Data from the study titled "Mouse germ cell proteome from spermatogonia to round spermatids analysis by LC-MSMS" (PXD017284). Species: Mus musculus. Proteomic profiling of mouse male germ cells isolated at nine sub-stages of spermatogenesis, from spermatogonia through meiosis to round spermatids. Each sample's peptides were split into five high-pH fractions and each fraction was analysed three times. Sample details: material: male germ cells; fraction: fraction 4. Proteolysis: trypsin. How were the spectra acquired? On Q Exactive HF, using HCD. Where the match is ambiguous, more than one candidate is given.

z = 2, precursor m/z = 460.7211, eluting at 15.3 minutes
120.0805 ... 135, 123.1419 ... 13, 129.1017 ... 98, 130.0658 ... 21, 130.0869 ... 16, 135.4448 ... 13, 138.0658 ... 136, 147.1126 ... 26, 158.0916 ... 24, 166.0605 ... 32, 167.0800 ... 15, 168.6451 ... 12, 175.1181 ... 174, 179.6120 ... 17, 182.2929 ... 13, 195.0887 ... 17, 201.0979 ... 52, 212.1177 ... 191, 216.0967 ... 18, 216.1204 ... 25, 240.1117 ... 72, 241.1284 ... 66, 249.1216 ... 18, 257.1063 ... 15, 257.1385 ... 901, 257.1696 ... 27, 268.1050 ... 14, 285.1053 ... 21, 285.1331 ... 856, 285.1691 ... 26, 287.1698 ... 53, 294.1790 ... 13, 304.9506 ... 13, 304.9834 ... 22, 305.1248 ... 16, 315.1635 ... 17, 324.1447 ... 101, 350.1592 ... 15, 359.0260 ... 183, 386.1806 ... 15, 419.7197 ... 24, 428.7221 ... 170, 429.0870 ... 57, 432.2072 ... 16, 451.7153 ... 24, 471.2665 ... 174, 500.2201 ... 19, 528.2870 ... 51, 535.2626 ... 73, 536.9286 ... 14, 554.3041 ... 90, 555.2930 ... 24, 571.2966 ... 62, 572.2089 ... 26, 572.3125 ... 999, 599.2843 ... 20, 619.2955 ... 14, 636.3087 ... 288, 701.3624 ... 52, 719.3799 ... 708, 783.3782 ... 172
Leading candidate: HFTGGVM[+15.9949]R (very high, 99%)
Mods: oxidation on M7
Calculated mass: 919.4334 Da
Precursor error: -6.3 ppm
Backbone bonds with an ion: 6 of 7
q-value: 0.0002
Protein: Lymphocyte-specific helicase (Hells, Q60848)
Location: 200-207
Observed mass: 919.428 Da
Stretches of unproven order: none
Labelled peaks: 120.0805 is immonium F, 158.0916 is y1-NH3, 175.1181 is y1, 216.0967 is int. TGG, 249.1216 is int. FT, 257.1385 is a2, 285.1331 is b2, 305.1248 is y2-NH3, 315.1635 is int. TGGV, 386.1806 is b3, 428.7221 is precursor-CH4SO++, 451.7153 is precursor-H2O++, 471.2665 is y5-CH4SO, 500.2201 is b5, 535.2626 is y5, 571.2966 is a6, 572.3125 is y6-CH4SO, 599.2843 is b6, 636.3087 is y6, 719.3799 is y7-CH4SO, 783.3782 is y7